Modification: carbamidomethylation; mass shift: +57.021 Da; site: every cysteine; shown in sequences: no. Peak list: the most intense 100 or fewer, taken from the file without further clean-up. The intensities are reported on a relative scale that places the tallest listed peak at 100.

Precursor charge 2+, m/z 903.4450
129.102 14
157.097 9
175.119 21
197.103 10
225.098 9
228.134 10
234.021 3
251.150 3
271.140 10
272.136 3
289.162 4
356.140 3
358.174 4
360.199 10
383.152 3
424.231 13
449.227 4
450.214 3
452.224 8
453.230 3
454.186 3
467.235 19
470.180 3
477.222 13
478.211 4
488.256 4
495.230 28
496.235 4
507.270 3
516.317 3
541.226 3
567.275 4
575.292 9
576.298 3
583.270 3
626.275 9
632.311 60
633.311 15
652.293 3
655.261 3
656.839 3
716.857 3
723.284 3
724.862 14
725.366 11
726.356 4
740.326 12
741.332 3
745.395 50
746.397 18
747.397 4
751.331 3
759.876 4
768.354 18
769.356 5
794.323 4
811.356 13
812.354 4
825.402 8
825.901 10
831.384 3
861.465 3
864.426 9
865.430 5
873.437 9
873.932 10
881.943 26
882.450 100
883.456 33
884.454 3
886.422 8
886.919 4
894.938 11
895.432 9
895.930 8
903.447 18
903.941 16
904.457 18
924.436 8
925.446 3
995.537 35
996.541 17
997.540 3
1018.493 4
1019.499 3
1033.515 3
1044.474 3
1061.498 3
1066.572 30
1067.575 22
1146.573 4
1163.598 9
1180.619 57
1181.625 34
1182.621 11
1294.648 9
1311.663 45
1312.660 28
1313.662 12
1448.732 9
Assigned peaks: [(129.102, "a1"), (157.097, "b1"), (175.119, "y1"), (197.103, "internal SH-CO"), (225.098, "internal SH"), (251.150, "internal LH"), (271.140, "b2"), (272.136, "y2-NH3"), (289.162, "y2"), (356.140, "internal SHM"), (358.174, "b3"), (360.199, "y3"), (383.152, "internal HMN"), (454.186, "internal HMNA"), (467.235, "a4"), (470.180, "internal NSHM"), (477.222, "b4-H2O"), (478.211, "b4-NH3"), (488.256, "y4"), (495.230, "b4"), (496.235, "b4 iso1"), (575.292, "y5"), (576.298, "y5 iso1"), (626.275, "b5"), (632.311, "y6"), (633.311, "y6 iso1"), (723.284, "b6-NH3"), (724.862, "y13^2"), (725.366, "y13^2 iso1"), (740.326, "b6"), (741.332, "b6 iso1"), (745.395, "y7"), (746.397, "y7 iso1"), (747.397, "y7 iso2"), (759.876, "y14-NH3^2"), (794.323, "b7-NH3"), (811.356, "b7"), (812.354, "b7 iso1"), (825.402, "y15^2"), (825.901, "y15^2 iso1"), (882.450, "y8"), (883.456, "y8 iso1"), (884.454, "y8 iso2"), (894.938, "parent-NH3^2"), (895.432, "parent-NH3^2 iso1"), (895.930, "parent-NH3^2 iso2"), (903.447, "parent^2"), (903.941, "parent^2 iso1"), (924.436, "b8"), (925.446, "b8 iso1"), (995.537, "y9"), (996.541, "y9 iso1"), (997.540, "y9 iso2"), (1044.474, "b9-NH3"), (1061.498, "b9"), (1066.572, "y10"), (1067.575, "y10 iso1"), (1163.598, "y11-NH3"), (1180.619, "y11"), (1181.625, "y11 iso1"), (1182.621, "y11 iso2"), (1294.648, "y12-NH3"), (1311.663, "y12"), (1312.660, "y12 iso1"), (1313.662, "y12 iso2"), (1448.732, "y13")]
Candidates, best first:
1) (+43.01)-LNSHMNALHLGSQANR 0.99
Mods: carbamylation on the N-terminus
Chemical formula: C73H120N28O24S
Monoisotopic mass: 1804.8751 Da
Precursor error: +0.2 ppm
Bond coverage: 15 of 15
Protein: Glucose-6-phosphate 1-dehydrogenase (G6PD, P11413)
Location: 121-136
Residues whose order the peaks leave open: none

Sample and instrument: Material from Homo sapiens was analysed. Recorded for this sample: material: lung tissue; clinical group: lung squamous cell carcinoma tumor; method: label-free LC-MS/MS, Q Exactive, basic reversed-phase fractionation; fraction: bRPLC fraction 03. Proteins were proteolysed with trypsin. Fragmentation mode: HCD.